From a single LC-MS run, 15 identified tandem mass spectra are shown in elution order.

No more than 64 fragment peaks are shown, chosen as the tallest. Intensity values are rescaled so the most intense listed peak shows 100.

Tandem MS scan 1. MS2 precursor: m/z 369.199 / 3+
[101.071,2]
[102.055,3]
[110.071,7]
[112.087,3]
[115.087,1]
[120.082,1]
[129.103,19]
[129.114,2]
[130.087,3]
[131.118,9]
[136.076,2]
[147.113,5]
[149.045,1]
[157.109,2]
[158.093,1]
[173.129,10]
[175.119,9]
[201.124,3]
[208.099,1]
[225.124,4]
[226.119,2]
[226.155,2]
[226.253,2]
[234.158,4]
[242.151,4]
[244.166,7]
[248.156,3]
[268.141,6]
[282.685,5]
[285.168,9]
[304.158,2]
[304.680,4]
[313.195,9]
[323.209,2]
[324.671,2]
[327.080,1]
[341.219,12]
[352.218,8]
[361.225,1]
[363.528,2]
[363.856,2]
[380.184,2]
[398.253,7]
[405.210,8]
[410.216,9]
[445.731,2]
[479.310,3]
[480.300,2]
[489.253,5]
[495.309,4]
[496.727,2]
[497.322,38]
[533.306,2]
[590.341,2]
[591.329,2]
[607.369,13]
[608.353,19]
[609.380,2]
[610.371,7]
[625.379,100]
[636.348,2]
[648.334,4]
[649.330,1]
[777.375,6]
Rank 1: KSLEDKTER 90%
Mods: none | From protein: Prothrombin (F2, P00734) | Taxon: Homo sapiens | Order taken from the database: none
Marked peaks:
102.055 imm E
112.087 imm R-NH3
129.114 imm R
157.109 y1-H2O
158.093 y1-NH3
175.119 y1
304.158 y2
324.671 y5^2
363.528 precursor-NH3^3
380.184 y6-H2O^2
405.210 y3
445.731 y7^2
489.253 y8^2
533.306 y4
648.334 y5
777.375 y6

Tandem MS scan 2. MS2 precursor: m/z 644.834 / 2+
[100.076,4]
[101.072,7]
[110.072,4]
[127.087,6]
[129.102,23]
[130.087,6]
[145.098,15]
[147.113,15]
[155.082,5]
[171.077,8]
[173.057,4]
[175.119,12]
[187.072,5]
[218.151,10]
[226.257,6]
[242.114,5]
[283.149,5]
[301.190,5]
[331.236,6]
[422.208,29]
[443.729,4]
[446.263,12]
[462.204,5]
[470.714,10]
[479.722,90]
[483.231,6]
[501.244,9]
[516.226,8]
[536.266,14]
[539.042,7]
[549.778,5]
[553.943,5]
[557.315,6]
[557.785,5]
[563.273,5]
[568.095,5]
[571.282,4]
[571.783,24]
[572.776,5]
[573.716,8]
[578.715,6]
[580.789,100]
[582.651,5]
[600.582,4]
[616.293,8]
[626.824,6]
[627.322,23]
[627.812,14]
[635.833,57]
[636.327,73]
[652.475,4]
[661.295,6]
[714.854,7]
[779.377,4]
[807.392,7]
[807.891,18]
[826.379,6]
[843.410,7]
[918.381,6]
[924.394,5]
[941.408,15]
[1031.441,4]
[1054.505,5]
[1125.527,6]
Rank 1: QASRREDDIAK 90%
Mods: none | From protein: Xanthine dehydrogenase/oxidase (XDH, P47989) | Taxon: Homo sapiens | Order taken from the database: Q1-D7
Marked peaks:
101.072 a1
129.102 y1-H2O
130.087 y1-NH3
147.113 y1
218.151 y2
331.236 y3
422.208 b7^2
446.263 y4
470.714 b8-H2O^2
479.722 b8^2
536.266 b9^2
563.273 b10-NH3^2
571.783 b10^2
635.833 precursor-H2O^2
636.327 precursor-NH3^2
826.379 b7-NH3
843.410 b7
941.408 b8-NH3
1125.527 b10-NH3

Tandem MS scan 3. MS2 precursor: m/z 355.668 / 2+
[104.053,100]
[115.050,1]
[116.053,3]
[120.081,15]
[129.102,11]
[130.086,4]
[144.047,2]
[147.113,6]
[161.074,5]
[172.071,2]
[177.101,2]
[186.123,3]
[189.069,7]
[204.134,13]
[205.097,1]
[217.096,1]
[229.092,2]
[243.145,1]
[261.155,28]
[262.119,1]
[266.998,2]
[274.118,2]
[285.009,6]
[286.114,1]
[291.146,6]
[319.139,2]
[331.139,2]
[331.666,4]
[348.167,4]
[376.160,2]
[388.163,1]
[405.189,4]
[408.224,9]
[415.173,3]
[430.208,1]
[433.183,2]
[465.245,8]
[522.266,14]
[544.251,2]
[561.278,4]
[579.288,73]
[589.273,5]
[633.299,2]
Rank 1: MGGGFGGK 99%
Mods: none | From protein: Xanthine dehydrogenase/oxidase (XDH, P47989) | Taxon: Homo sapiens | Order taken from the database: none
Marked peaks:
104.053 imm M
115.050 internal GG
120.081 imm F
129.102 y1-H2O
130.086 y1-NH3
147.113 y1
161.074 a2
172.071 internal GGG
177.101 internal GF-CO
186.123 y2-H2O
189.069 b2
204.134 y2
205.097 internal GF
243.145 y3-H2O
261.155 y3
262.119 internal GGF
319.139 internal GGGF
408.224 y4
465.245 y5
522.266 y6
579.288 y7

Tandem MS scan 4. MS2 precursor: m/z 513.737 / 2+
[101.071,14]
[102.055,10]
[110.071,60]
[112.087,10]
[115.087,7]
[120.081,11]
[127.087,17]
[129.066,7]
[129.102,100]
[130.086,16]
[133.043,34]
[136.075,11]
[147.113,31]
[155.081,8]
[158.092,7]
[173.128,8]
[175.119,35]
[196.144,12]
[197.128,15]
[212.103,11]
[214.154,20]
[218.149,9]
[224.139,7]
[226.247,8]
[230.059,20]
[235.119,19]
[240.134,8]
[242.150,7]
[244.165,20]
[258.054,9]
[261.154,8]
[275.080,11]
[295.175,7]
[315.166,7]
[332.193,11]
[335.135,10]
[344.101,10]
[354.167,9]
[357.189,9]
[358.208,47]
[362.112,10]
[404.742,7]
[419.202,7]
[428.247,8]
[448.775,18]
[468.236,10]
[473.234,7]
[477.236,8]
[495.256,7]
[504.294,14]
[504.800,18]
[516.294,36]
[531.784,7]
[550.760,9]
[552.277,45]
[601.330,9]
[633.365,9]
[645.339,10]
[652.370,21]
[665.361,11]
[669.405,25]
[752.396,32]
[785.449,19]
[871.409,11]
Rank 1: C[+57.0215]NSIGYNAK 99%
Mods: carbamidomethylation on C1 | From protein: Endothelial lipase (LIPG, Q9Y5X9) | Taxon: Homo sapiens | Order taken from the database: C1-N2
Marked peaks:
129.102 y1-H2O
130.086 y1-NH3
133.043 a1
136.075 imm Y
147.113 y1
218.149 y2
258.054 b2-NH3
275.080 b2
315.166 y3-NH3
332.193 y3
335.135 internal GYN
344.101 b3-H2O
362.112 b3
495.256 y4
552.277 y5
665.361 y6
752.396 y7

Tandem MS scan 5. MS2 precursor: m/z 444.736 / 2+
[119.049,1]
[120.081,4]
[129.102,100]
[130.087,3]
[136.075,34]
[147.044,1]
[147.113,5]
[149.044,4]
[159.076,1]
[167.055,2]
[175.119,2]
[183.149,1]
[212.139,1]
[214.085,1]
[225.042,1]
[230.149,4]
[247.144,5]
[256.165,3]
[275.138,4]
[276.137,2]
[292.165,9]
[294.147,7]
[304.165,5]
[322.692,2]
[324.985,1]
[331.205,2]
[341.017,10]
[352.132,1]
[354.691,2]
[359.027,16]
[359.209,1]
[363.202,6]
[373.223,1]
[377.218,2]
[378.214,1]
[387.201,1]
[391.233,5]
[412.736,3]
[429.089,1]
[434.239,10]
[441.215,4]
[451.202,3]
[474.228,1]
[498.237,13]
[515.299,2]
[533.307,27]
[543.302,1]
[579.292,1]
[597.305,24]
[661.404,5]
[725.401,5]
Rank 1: YKVGFM[+15.9949]K 99%
Mods: oxidation on M6 | From protein: Xanthine dehydrogenase/oxidase (XDH, P47989) | Taxon: Homo sapiens | Order taken from the database: none
Marked peaks:
120.081 imm F
129.102 y1-H2O
130.087 y1-NH3
136.075 imm Y
147.113 y1
230.149 y2-CH4SO
275.138 b2-NH3
276.137 y2-H2O
292.165 b2
294.147 y2
304.165 internal VGF
331.205 y6-CH4SO^2
352.132 internal GFM[+15.9949]
354.691 y6-NH3^2
363.202 y6^2
373.223 b3-H2O
377.218 y3-CH4SO
391.233 b3
412.736 precursor-CH4SO^2
434.239 y4-CH4SO
441.215 y3
451.202 internal VGFM[+15.9949]
498.237 y4
533.307 y5-CH4SO
597.305 y5
661.404 y6-CH4SO
725.401 y6

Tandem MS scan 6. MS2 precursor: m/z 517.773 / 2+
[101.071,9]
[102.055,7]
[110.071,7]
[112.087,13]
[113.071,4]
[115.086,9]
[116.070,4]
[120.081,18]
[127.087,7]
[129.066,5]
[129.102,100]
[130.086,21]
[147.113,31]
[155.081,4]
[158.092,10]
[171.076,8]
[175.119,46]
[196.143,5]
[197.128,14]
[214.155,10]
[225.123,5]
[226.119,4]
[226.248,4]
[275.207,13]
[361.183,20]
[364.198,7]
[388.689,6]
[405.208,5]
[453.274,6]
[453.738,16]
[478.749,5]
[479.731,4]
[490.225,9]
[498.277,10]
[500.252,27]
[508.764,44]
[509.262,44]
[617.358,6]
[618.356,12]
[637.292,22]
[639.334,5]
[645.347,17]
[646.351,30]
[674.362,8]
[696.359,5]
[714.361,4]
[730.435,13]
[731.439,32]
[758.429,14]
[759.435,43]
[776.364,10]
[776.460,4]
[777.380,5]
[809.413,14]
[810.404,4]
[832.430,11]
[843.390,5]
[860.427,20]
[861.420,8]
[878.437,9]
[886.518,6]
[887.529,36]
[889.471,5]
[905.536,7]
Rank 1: QLRFEGER 99%
Mods: none | From protein: Xanthine dehydrogenase/oxidase (XDH, P47989) | Taxon: Homo sapiens | Order taken from the database: Q1-R3, G6-E7
Marked peaks:
101.071 a1
102.055 imm E
112.087 imm R-NH3
120.081 imm F
158.092 y1-NH3
175.119 y1
214.155 a2
225.123 b2-NH3
361.183 y3
388.689 y6-NH3^2
490.225 y4
508.764 precursor-H2O^2
509.262 precursor-NH3^2
637.292 y5
674.362 b5
714.361 b6-NH3
776.364 y6-NH3
832.430 a7
860.427 b7

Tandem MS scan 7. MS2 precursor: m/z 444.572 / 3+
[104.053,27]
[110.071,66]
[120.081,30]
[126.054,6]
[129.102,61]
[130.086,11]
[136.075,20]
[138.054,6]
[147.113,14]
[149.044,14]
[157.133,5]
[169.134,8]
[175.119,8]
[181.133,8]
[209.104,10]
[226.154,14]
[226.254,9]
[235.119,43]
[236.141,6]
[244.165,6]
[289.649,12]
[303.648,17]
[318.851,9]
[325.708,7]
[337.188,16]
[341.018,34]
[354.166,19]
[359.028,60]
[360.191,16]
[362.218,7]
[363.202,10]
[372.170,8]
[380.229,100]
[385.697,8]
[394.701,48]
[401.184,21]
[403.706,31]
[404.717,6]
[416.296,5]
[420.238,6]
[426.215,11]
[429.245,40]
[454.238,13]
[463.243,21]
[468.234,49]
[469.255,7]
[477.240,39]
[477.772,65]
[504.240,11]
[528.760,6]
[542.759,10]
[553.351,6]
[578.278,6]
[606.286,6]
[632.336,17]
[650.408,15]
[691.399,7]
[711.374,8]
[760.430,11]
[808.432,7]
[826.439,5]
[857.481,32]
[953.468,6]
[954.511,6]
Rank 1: HAYFYPHLKR 90%
Mods: none | From protein: Integrin-binding sialoprotein (IBSP, P21815) | Taxon: Homo sapiens | Order taken from the database: H1-A2, F4-Y5, L8-K9
Marked peaks:
110.071 imm H
120.081 imm F
136.075 imm Y
175.119 y1
209.104 b2
325.708 y5^2
372.170 b3
416.296 y3
553.351 y4
650.408 y5

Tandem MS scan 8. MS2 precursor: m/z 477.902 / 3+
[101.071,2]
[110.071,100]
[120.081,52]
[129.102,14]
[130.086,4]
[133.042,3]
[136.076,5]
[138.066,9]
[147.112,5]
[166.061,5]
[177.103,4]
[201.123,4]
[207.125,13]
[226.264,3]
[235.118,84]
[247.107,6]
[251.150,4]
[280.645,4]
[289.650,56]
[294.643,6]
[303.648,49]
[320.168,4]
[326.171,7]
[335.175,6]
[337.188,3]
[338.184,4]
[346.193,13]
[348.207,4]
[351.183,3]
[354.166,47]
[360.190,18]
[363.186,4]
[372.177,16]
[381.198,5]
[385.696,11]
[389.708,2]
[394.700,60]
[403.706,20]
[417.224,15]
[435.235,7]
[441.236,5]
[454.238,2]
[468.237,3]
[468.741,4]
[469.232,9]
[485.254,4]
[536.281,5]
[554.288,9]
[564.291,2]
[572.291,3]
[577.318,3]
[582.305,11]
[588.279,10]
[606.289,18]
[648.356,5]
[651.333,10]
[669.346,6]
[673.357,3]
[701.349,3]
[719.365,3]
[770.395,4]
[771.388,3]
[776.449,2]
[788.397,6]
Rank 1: QYGFC[+57.0215]KATLSEK 90%
Mods: carbamidomethylation on C5 | From protein: Alpha-2-HS-glycoprotein (AHSG, P02765) | Taxon: Homo sapiens | Order taken from the database: Q1-F4, T8-L9, S10-E11
Marked peaks:
101.071 a1
120.081 imm F
129.102 y1-H2O
130.086 y1-NH3
133.042 imm C(cam)
136.076 imm Y
147.112 y1
280.645 y5-NH3^2
363.186 y3
468.741 y8^2
577.318 y5
648.356 y6
776.449 y7

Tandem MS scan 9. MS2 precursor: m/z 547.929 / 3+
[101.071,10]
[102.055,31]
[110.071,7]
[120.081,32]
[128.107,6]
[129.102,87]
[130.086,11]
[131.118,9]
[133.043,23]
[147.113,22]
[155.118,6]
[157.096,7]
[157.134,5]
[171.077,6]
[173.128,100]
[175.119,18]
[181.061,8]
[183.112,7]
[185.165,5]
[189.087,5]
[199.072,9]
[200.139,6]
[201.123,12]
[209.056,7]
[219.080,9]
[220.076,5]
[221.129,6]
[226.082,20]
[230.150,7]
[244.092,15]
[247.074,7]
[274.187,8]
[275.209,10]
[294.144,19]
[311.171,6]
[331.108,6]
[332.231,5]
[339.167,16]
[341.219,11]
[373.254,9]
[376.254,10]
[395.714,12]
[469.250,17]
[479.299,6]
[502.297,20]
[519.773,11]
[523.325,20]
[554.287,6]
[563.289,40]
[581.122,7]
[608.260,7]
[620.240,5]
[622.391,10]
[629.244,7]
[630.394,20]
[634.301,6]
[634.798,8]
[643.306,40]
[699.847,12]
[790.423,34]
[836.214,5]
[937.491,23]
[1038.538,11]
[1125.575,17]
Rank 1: ENLC[+57.0215]STFC[+57.0215]KEVVR 99%
Mods: carbamidomethylation on C4 and carbamidomethylation on C8 | From protein: Alpha-S2-casein (CSN1S2, P02663) | Taxon: Bos taurus | Order taken from the database: E1-N2
Marked peaks:
102.055 a1
120.081 imm F
133.043 imm C(cam)
171.077 internal ST-H2O
175.119 y1
189.087 internal ST
226.082 b2-H2O
244.092 b2
274.187 y2
339.167 b3-H2O
373.254 y3
395.714 y6^2
469.250 y7^2
502.297 y4
519.773 y8^2
554.287 y9-H2O^2
563.289 y9^2
630.394 y5
634.301 y10-H2O^2
634.798 y10-H2O^2 M+1
643.306 y10^2
699.847 y11^2
790.423 y6
937.491 y7
1038.538 y8
1125.575 y9

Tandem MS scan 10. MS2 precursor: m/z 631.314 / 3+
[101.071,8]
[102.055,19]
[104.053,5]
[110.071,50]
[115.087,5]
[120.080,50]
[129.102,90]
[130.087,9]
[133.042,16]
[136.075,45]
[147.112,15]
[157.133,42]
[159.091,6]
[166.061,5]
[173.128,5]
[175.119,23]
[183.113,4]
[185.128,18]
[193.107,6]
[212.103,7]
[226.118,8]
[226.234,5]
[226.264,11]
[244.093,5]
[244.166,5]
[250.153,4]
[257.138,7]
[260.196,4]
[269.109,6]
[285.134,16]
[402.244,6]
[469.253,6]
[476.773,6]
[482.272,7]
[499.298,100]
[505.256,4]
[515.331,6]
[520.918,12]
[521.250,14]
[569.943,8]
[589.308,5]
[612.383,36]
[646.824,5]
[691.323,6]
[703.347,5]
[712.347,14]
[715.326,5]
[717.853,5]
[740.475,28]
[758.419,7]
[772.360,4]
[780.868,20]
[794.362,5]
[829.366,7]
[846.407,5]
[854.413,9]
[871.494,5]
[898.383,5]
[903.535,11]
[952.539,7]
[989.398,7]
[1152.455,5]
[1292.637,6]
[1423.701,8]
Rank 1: ALFHMDNC[+57.0215]YKIPNIR 99%
Mods: carbamidomethylation on C8 | From protein: Xanthine dehydrogenase/oxidase (XDH, P47989) | Taxon: Homo sapiens | Order taken from the database: A1-L2, N13-I14
Marked peaks:
104.053 imm M
110.071 imm H
120.080 imm F
133.042 imm C(cam)
136.075 imm Y
157.133 a2
175.119 y1
185.128 b2
212.103 internal PN
250.153 y4^2
257.138 internal FH-CO
269.109 internal HM
285.134 internal FH
402.244 y3
469.253 b4
482.272 y4-NH3
499.298 y4
520.918 y12^3
521.250 y12^3 M+1
569.943 y13^3
589.308 y9^2
612.383 y5
646.824 y10^2
703.347 y11-H2O^2
712.347 y11^2
715.326 b6
740.475 y6
772.360 y12-NH3^2
780.868 y12^2
794.362 b13-NH3^2
829.366 b7
854.413 y13^2
903.535 y7
989.398 b8
1152.455 b9
1292.637 y10
1423.701 y11

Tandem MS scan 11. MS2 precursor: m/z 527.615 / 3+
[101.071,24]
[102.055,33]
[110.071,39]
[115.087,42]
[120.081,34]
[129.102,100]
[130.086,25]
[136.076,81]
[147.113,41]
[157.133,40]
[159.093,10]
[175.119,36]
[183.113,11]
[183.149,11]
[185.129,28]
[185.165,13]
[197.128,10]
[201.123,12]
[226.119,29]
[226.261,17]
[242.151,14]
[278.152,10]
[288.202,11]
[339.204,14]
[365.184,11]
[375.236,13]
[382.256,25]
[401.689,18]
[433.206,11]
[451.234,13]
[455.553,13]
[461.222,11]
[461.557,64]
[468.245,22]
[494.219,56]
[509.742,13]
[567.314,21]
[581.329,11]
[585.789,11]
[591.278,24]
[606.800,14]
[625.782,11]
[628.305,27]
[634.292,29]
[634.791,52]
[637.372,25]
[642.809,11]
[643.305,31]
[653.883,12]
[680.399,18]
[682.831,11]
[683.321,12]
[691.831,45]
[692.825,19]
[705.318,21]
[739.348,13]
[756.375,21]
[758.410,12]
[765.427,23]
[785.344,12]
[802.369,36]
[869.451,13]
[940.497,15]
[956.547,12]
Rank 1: VPQLEIVPNSAEER 90%
Mods: none | From protein: Alpha-S1-casein (CSN1S1, P02662) | Taxon: Bos taurus | Order taken from the database: V1-P2, Q3-E5, S10-A11
Marked peaks:
101.071 imm Q
102.055 imm E
175.119 y1
197.128 b2
401.689 y7^2
433.206 y3
567.314 b5
591.278 y5
680.399 b6
705.318 y6
785.344 y7-NH3
802.369 y7

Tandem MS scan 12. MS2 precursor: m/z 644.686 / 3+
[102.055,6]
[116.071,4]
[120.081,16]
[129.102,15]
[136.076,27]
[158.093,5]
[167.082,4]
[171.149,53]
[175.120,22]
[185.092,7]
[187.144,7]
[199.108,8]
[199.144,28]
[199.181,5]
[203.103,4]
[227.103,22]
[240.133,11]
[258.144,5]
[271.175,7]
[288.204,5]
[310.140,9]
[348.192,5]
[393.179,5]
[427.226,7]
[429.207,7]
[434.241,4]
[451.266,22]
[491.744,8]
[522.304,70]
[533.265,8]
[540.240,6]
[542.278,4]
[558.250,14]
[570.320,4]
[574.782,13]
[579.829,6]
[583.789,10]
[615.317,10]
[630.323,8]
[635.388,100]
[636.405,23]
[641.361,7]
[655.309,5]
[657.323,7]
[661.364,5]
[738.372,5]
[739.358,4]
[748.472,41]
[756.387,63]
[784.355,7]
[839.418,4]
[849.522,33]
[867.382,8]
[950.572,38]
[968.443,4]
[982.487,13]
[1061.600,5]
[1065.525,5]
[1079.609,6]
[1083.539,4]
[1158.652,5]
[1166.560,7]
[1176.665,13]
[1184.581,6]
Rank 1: VVEKNADPETTLLAYLR 99%
Mods: none | From protein: Xanthine dehydrogenase/oxidase (XDH, P47989) | Taxon: Homo sapiens | Order taken from the database: E3-N5
Marked peaks:
102.055 imm E
136.076 imm Y
158.093 y1-NH3
171.149 a2
175.120 y1
185.092 internal TT-H2O
199.108 internal PE-CO
199.144 b2
203.103 internal TT
227.103 internal PE
240.133 internal EK-H2O
258.144 internal EK
271.175 y2-NH3
288.204 y2
348.192 internal LAY
427.226 b8^2
429.207 internal KNAD
434.241 y3-NH3
451.266 y3
491.744 b9^2
522.304 y4
533.265 b10-H2O^2
542.278 b10^2
570.320 b5
579.829 y10-H2O^2
583.789 b11-H2O^2
635.388 y5
641.361 b6
738.372 b7-H2O
739.358 b7-NH3
748.472 y6
756.387 b7
849.522 y7
950.572 y8
982.487 b9
1061.600 y9-H2O
1065.525 b10-H2O
1079.609 y9
1083.539 b10
1158.652 y10-H2O
1166.560 b11-H2O
1176.665 y10
1184.581 b11

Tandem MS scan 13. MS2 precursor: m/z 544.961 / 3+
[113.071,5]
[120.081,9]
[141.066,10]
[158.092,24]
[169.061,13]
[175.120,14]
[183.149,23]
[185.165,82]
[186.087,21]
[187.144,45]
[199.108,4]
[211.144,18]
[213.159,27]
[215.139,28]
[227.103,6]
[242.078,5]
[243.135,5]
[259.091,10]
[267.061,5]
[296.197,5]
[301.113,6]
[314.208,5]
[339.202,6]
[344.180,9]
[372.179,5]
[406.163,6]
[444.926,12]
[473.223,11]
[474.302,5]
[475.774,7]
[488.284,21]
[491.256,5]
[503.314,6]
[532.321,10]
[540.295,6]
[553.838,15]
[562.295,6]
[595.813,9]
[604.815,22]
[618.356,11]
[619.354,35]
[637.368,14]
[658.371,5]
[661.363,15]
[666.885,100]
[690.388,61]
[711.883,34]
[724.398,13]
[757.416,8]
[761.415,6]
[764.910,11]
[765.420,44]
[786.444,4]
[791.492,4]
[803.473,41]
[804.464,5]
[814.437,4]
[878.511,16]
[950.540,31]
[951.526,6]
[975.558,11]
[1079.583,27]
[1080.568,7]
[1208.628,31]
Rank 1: NADPETTLLAYLRR 99%
Mods: none | From protein: Xanthine dehydrogenase/oxidase (XDH, P47989) | Taxon: Homo sapiens | Order taken from the database: N1-A2, T7-L8, L9-R13
Marked peaks:
158.092 a2
169.061 b2-NH3
175.120 y1
186.087 b2
301.113 b3
444.926 y11^3
503.314 y8^2
553.838 y9^2
618.356 y10^2
658.371 y11-NH3^2
666.885 y11^2
724.398 y12^2
791.492 y6
Another precursor seems to contribute: LVTLEEFLASTQRK (3+), giving b2 213.159, b3 314.208, y4 532.321, y5 619.354, y6 690.388, y7 803.473, y8 950.540, y9 1079.583, y10 1208.628

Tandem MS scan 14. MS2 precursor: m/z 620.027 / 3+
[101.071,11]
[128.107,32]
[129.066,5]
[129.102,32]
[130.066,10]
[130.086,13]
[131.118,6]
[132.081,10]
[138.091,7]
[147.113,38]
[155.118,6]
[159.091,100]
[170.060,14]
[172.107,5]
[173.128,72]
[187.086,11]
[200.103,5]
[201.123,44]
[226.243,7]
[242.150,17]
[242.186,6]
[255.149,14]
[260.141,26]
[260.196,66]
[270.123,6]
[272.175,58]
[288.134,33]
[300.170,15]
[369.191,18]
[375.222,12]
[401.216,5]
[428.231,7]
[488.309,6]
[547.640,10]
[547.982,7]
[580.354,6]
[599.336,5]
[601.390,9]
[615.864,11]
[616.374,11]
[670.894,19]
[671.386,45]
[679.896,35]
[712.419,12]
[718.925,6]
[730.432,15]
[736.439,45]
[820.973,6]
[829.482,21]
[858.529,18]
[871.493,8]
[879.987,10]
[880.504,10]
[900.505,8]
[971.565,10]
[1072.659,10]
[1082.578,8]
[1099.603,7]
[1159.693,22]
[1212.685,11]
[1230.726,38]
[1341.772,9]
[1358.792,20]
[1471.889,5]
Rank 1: VTWIQASTLKELLDLK 99%
Mods: none | From protein: Xanthine dehydrogenase/oxidase (XDH, P47989) | Taxon: Homo sapiens | Order taken from the database: V1-T2, T8-L9
Marked peaks:
101.071 imm Q
129.102 y1-H2O
130.086 y1-NH3
147.113 y1
159.091 imm W
172.107 internal QA-CO
173.128 a2
200.103 internal QA
201.123 b2
242.150 internal IQ
242.186 y2-H2O
260.141 internal TW-CO
260.196 y2
270.123 internal TW-H2O
272.175 internal WI-CO
288.134 internal TW
300.170 internal WI
369.191 b3-H2O
375.222 y3
401.216 internal TWI
428.231 internal WIQ
488.309 y4
580.354 y10^2
601.390 y5
615.864 y11^2
670.894 y12-H2O^2
671.386 y12-NH3^2
679.896 y12^2
712.419 y6-H2O
730.432 y6
736.439 y13^2
820.973 y14-NH3^2
829.482 y14^2
858.529 y7
871.493 y15-NH3^2
1072.659 y9
1159.693 y10
1230.726 y11
1341.772 y12-NH3
1358.792 y12

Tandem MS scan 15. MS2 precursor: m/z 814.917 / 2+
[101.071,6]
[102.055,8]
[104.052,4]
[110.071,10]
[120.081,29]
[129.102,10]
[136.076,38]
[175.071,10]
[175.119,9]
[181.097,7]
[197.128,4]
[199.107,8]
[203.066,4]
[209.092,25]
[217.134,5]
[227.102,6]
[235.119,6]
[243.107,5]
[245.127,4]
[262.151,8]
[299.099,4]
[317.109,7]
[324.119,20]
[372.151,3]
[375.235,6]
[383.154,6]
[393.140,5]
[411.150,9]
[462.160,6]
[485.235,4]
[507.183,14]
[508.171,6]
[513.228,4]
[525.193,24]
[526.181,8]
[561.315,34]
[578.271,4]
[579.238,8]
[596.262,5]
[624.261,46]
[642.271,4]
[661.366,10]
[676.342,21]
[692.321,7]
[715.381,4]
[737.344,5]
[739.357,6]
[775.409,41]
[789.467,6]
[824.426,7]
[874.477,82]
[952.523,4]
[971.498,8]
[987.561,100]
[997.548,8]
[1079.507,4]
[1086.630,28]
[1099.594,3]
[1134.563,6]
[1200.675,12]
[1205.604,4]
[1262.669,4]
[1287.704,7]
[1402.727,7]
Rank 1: EPDSNVIVVDWLSR 99%
Mods: none | From protein: Lipoprotein lipase (LPL, P06858) | Taxon: Homo sapiens | Order taken from the database: E1-P2
Marked peaks:
102.055 a1
175.071 internal DS-CO
175.119 y1
199.107 a2
203.066 internal DS
209.092 b2-H2O
227.102 b2
245.127 y2-NH3
262.151 y2
299.099 internal DSN-H2O
317.109 internal DSN
324.119 b3-H2O
375.235 y3
411.150 b4-H2O
513.228 internal PDSNV
525.193 b5-H2O
526.181 b5-NH3
561.315 y4
624.261 b6-H2O
642.271 b6
676.342 y5
737.344 b7-H2O
775.409 y6
874.477 y7
987.561 y8
1086.630 y9
1200.675 y10
1287.704 y11
1402.727 y12

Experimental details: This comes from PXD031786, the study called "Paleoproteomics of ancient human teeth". Sample origin: Homo sapiens. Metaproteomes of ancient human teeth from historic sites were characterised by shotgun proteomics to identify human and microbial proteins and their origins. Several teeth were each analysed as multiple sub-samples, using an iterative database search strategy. Sample details: material: ancient tooth. Proteins were proteolysed with trypsin. The instrument used was Orbitrap Exploris 480.